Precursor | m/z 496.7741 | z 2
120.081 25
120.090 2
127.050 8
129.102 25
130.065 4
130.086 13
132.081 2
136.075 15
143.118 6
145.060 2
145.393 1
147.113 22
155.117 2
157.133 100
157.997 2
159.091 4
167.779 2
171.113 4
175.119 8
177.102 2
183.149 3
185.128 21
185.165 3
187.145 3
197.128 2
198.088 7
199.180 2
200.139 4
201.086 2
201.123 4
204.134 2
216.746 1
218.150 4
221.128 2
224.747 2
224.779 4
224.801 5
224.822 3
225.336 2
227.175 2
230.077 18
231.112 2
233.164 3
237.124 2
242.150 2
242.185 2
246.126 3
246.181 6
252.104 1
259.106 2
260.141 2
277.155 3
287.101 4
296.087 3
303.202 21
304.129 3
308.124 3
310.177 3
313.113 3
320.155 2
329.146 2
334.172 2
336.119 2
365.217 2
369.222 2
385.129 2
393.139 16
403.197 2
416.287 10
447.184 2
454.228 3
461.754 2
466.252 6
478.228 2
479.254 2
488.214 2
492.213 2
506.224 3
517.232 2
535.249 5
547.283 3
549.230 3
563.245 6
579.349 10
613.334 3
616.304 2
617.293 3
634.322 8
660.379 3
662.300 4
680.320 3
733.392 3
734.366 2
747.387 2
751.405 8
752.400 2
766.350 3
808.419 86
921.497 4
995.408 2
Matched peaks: y1 = 147.113; y2 = 246.181; y3 = 303.202; y4 = 416.287; y5 = 579.349; y7 = 808.419; y8 = 921.497; b2 = 185.128; b3 = 242.150; y1-H2O = 129.102; y1-NH3 = 130.086; y6-H2O = 733.392; y6-NH3 = 734.366; a2 = 157.133; internal LG-CO = 143.118; internal LG = 171.113; internal GD(+57.02) = 230.077; internal YL = 277.155; internal D(+57.02)Y-CO = 308.124; internal D(+57.02)Y = 336.119; internal GD(+57.02)Y = 393.139; internal LGD(+57.02)Y = 506.224; imm(Y) = 136.075
Candidates:
- ALGD(+57.02)YLGVK | highly likely
Modified residues: carbamidomethylation on D4; Elemental formula: C45H73N11O14; Calculated mass: 991.5338 Da; Mass error: -0.2 ppm; Backbone bonds with an ion: 8 of 8

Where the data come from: Source organism: Arabidopsis thaliana. Conditions of this sample: material: anthers; time: flower stage 12-15; extract: immunoprecipitate. Protease used: trypsin. The spectra come from LTQ, and fragmentation was by HCD.